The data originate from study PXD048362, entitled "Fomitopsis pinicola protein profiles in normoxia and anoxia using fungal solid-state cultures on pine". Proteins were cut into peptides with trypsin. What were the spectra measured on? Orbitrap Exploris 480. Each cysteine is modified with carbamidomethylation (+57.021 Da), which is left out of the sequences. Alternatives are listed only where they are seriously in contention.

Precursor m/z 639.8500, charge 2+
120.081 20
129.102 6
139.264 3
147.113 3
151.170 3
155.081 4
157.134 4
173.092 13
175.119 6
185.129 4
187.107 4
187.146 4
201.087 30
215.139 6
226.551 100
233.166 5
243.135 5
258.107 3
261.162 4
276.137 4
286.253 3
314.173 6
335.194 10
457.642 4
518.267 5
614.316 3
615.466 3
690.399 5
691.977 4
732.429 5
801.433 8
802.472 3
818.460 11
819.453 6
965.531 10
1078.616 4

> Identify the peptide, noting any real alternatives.
AELFQELLSTK
Reliability: 99%

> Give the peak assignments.
b2 (201.087), imm(F) (120.081), a2 (173.092), y7 (818.460), y8 (965.531), y3 (335.194), y7-NH3 (801.433), b3 (314.173), y1-H2O (129.102), y6 (690.399), y9 (1078.616), y1 (147.113)